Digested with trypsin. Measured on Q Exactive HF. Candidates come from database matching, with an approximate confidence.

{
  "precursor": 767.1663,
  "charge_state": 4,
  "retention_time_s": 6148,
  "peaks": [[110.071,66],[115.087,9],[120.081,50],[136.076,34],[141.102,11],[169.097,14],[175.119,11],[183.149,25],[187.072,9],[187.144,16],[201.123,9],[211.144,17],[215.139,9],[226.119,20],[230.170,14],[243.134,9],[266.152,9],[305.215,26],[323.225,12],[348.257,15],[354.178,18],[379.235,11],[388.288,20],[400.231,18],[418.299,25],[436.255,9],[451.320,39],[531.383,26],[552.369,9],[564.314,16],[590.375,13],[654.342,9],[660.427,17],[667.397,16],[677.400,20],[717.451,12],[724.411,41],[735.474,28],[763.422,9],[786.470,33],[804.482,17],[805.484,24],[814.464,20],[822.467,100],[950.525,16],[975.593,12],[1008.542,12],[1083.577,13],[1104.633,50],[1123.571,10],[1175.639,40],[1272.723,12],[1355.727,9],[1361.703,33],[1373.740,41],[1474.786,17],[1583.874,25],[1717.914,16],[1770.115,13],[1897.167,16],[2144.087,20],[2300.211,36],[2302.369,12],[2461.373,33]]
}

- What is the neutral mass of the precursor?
  First m/z − 1.00728, then × 4: 3064.636 Da.

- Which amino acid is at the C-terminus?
  K, that is, lysine.

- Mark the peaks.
  - 451.32: y1 +K(tmtpro)
- 552.37: y2 +T
- 667.40: y3 +D
- 814.46: y4 +F
- 1008.54: y6 +GH
- 1123.57: y7 +D
- 418.30: b1 +(tmtpro)-L
- 531.38: b2 +L
- 735.47: b4 +FG
- 1361.70: b10
- 1474.79: b11 +I
- 110.07: imm. H
- 120.08: imm. F
- 305.22: whole tag

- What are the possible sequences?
  (tmtpro)-LLFGHSTEGDILELIDGHFDTK(tmtpro)
Conf.: very strong, 99%
Apparently also in the isolation window: (tmtpro)-LLEGSLGEPAPLPLPTPQQPPAGVPQR (4+), giving y1 175.12, y3 400.23, b3 660.43, b4 717.45, y7 724.41, b5 804.48